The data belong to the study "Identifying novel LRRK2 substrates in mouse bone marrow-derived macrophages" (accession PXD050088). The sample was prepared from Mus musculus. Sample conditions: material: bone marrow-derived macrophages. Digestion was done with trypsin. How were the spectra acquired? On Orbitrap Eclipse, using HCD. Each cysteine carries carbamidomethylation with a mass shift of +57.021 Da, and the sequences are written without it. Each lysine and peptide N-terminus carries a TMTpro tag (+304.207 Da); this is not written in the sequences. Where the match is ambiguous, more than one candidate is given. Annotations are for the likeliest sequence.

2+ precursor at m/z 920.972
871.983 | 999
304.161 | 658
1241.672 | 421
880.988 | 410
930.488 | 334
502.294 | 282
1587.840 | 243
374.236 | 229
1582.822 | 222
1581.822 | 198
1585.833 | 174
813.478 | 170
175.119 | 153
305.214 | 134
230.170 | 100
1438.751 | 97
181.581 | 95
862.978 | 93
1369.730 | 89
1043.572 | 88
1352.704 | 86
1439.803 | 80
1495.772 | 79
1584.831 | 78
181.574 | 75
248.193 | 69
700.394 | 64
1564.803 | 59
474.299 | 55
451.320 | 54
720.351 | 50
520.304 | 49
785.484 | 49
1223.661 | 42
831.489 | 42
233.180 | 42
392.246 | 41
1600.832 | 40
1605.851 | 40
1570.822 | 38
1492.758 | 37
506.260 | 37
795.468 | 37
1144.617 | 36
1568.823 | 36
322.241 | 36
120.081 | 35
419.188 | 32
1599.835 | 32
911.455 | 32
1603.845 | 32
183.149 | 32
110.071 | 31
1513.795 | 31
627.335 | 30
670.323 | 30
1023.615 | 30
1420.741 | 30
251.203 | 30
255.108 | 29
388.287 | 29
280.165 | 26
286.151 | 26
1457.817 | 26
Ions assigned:
175.119,y_1 +R
304.161,y_2 +E
419.188,y_3 +D
720.351,y_6 +STI
930.488,y_8 +PI
1043.572,y_9 +L
1144.617,y_10 +T
1241.672,y_11 +P
1369.730,y_12 +Q
911.455,b_5
286.151,y_2-H2O
1223.661,y_11-H2O
1352.704,y_12-NH3
502.294,b_2-H3PO4
700.394,b_4-H3PO4
813.478,b_5-H3PO4
1023.615,b_7-H3PO4
1439.803,b_11-H3PO4
871.983,p-H3PO4(2+)
627.335,int. PISTID
305.214,cleaved tag
Proposed sequence: S(ph)QPTLPISTIDER
Confidence: near certain, 99%
Modified residues: phosphorylation on S1; Monoisotopic mass: 1839.9304 Da; Share of listed intensity explained: 54%; Bonds covered: 9 of 12; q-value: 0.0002; From protein: Lymphocyte-specific protein 1 (Lsp1, P19973); Residues: 209-221; Protein's organism: Mus musculus; Observed mass: 1839.929 Da; Stretches of unproven order: P6-I7, S8-I10